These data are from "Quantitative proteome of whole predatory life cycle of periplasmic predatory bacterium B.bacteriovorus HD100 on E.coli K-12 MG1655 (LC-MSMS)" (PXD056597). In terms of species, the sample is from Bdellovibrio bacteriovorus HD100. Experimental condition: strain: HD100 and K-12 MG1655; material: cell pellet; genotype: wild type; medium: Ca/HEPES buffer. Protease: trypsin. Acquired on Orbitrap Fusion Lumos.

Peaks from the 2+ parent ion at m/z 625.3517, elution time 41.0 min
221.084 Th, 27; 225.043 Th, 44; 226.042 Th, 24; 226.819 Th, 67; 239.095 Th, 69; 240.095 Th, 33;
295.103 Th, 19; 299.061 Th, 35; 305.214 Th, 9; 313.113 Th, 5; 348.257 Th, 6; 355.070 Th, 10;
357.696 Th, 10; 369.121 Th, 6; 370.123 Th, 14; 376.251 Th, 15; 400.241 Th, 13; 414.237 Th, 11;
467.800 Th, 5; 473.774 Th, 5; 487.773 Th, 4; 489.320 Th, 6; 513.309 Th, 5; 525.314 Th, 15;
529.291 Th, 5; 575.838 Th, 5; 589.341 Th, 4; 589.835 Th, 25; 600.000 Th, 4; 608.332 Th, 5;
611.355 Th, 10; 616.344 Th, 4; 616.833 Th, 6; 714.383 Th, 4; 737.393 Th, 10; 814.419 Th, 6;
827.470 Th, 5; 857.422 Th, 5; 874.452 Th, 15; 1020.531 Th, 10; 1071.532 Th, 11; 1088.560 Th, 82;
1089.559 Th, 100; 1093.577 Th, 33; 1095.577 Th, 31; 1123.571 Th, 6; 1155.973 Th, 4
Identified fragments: 737.393 y7; 874.452 y8 +H; 376.251 b1 +[+304.2071]-A; 513.309 b2 +H; 714.383 b5 +GSG; 357.696 b5 2+; 827.470 b6 +L; 414.237 b6 2+; 487.773 b7 2+ +F; 857.422 y8-NH3; 529.291 b8-H2O 2+; 348.257 a1; 616.344 p-H2O 2+; 616.833 p-NH3 2+; 305.214 whole tag
Top candidate: [+304.2071]-AHGSGLFTR
Estimated confidence: high
Modified residues: a TMTpro tag on the N-terminus
Elemental formula: C49[13C]7H89N15[15N]2O15
Precursor error: -0.9 ppm
Protein: Polyribonucleotide nucleotidyltransferase (pnp, Q6MMS2)
Protein positions: 340-348
Species: Bdellovibrio bacteriovorus
Observed mass: 1248.689 Da
Stretches of unproven order: G3-G5, T8-R9